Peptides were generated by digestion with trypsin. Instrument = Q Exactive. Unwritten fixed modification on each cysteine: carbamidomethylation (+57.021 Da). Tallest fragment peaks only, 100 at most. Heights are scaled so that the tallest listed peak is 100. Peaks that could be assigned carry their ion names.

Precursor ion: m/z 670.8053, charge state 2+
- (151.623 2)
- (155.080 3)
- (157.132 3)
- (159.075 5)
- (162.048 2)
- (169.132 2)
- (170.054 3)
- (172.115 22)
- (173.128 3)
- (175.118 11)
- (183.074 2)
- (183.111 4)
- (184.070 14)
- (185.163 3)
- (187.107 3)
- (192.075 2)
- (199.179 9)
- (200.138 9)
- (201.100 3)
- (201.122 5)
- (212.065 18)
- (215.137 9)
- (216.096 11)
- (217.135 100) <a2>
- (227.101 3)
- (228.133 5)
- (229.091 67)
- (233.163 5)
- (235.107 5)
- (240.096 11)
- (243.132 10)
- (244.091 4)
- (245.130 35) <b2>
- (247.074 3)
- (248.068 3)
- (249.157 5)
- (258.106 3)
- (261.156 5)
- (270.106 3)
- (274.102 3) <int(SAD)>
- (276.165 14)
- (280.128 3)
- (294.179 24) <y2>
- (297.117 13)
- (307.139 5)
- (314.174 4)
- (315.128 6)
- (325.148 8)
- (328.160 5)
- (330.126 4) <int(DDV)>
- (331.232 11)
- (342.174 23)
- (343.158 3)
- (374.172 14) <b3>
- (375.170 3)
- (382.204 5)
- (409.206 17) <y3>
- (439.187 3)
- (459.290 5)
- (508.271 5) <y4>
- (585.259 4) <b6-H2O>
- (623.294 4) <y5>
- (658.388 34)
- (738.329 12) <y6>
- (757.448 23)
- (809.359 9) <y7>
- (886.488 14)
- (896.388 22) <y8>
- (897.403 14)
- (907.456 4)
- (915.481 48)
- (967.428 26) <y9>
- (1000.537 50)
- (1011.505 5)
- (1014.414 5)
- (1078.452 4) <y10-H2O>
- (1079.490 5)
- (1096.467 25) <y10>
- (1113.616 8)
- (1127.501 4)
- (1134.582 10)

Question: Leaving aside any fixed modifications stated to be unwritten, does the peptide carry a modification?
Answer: No, none to report.

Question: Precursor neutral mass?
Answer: M = (m/z − 1.00728) × 2 = 1339.596 Da.

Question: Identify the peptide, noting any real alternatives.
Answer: MLEASADDVDFK
Certainty: 0.99